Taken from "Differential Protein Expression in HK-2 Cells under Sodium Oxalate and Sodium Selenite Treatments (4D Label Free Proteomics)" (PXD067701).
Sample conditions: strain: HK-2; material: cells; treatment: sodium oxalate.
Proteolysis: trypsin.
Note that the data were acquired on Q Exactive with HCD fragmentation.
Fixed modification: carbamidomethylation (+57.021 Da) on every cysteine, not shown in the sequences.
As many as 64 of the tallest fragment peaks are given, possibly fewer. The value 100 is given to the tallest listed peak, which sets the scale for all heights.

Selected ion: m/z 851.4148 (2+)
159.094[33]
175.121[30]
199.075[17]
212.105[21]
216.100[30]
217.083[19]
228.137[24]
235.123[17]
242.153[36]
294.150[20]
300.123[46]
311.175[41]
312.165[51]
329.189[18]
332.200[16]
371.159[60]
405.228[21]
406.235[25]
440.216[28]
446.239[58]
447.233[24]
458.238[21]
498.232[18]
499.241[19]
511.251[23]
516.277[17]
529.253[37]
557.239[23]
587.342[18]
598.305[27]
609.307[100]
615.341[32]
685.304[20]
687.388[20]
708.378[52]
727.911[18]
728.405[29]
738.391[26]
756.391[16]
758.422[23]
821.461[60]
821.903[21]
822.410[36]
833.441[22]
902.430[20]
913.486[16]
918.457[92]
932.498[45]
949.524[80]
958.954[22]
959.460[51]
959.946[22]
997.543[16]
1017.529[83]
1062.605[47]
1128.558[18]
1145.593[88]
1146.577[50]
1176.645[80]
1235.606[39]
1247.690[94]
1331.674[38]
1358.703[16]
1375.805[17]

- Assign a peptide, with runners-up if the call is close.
  SPDAWQVCAEALAQR (confident, 99%)

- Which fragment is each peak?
  175.12 (y(1)), 687.39 (y(6)), 758.42 (y(7)), 918.46 (y(8)), 1017.53 (y(9)), 1145.59 (y(10)), 1331.67 (y(11)), 300.12 (b(3)), 371.16 (b(4)), 557.24 (b(5)), 685.30 (b(6)), 1128.56 (y(10)-NH3), 159.09 (W immonium)

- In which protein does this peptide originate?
  Exportin-T (XPOT, O43592), residues 31 to 45.

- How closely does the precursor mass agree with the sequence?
  Expected m/z 851.4043; deviation +12.3 ppm.

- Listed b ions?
  b3, b4, b5 and b6.